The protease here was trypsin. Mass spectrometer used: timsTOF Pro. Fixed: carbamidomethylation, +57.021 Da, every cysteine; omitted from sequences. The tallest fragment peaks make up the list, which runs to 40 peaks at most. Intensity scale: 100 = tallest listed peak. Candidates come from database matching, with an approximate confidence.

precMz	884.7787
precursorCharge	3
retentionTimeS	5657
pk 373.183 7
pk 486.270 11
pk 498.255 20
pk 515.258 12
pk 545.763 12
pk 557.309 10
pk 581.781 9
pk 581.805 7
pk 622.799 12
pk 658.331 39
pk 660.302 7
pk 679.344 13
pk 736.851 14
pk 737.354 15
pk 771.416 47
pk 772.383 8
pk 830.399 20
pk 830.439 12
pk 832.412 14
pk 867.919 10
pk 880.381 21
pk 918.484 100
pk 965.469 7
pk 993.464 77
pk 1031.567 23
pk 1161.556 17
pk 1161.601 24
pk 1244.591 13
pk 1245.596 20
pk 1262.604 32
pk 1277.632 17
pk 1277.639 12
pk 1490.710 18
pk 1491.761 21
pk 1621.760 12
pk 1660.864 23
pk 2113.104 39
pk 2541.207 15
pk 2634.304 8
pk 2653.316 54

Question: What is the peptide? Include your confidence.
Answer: IPFQAASDYPATLDMIFITCHLK (prob. 0.95)

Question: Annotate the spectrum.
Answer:
y5+	658.331
y6+	771.416
y7+	918.484
y8+	1031.567
y9++	581.805
y10+	1277.639
y12+	1491.761
y14++	830.439
b4+	486.270
b5+	557.309
b8+	830.399
b9+	993.464
b11+	1161.556
b12+	1262.604
b14+	1490.710
b15+	1621.760
b12-H2O+	1244.591
a9+	965.469
int(PATLD)	498.255
int(PFQAA)	515.258
b12-H2O+ iso1	1245.596

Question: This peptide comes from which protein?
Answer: Zona pellucida sperm-binding protein 3 (LOC100135907, A0A8C7SMQ8, Oncorhynchus mykiss), residues 346 to 368 (not unique: other genes encoding it, 2).

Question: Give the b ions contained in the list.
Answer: b4, b5, b8, b9, b11, b12, b14 and b15.

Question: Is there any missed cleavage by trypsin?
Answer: Count: 0.